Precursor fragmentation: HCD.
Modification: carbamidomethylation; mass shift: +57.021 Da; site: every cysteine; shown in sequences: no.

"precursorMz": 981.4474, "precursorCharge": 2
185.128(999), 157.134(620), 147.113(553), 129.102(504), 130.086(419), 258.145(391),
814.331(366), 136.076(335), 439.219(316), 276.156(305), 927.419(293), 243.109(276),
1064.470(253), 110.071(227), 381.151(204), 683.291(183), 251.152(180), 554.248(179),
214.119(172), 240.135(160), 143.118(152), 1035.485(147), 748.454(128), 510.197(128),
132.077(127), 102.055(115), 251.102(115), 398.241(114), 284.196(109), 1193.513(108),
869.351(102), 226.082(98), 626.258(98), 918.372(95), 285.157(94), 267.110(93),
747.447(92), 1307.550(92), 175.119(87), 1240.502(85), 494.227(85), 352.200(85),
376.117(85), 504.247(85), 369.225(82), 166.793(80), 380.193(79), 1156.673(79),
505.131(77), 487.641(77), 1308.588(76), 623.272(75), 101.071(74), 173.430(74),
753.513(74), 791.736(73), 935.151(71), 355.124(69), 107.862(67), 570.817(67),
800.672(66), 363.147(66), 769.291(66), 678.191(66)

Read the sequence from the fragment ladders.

In neutral form, the 2+ precursor at m/z 981.4474 has a mass of 1960.880 Da.

Take water plus a proton (19.018) as the start and read the y series from the C-terminus:
y1 147.113: +128.095 = K
y2 276.156: +129.043 = E
y3 439.219: +163.063 = Y
y4 554.248: +115.029 = D
y5 683.291: +129.043 = E
y6 814.331: +131.040 = M
y7 927.419: +113.088 = L/I
y8 1064.470: +137.051 = H
y9 1193.513: +129.043 = E
y10 1307.550: +114.037 = N
Last y ion to MH+: 654.34 = residues not identified by this step

b series from the N-terminal end, starting value H+ (1.007):
b2 185.128: +184.121 = a gap that could be A + L/I
b3 284.196: +99.068 = V
b4 398.241: +114.045 = N
b? 1035.485: +637.244 = residues not identified by this step

From b 398.241, y 1307.550 and the neutral mass: 257.10 = a gap that could be A + W, or E + Q

These steps get as far as <184.121>VN<257.10>NEHLMEDYEK, leaving the gaps open. Read L as L or I.

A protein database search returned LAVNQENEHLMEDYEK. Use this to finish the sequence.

LA weighs 184.121, for the gap of 184.121.
QE weighs 257.101, for the gap of 257.10.
Total: 1960.884 Da calculated, 1960.880 Da from the precursor.

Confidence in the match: 99%
Fragment matches: 101.071: Q immonium, 102.055: E immonium, 110.071: H immonium, 129.102: y1-H2O, 130.086: y1-NH3, 136.076: Y immonium, 147.113: y1, 157.134: a2, 185.128: b2, 214.119: int(VN), 243.109: int(NQ), 251.152: int(HL), 258.145: y2-H2O, 267.110: int(EH), 276.156: y2, 284.196: b3, 285.157: int(AVN), 376.117: int(MED), 380.193: int(EHL), 381.151: int(NEH), 398.241: b4, 439.219: y3, 510.197: int(ENEH), 554.248: y4, 683.291: y5, 814.331: y6, 927.419: y7, 1035.485: b9, 1064.470: y8, 1193.513: y9, 1307.550: y10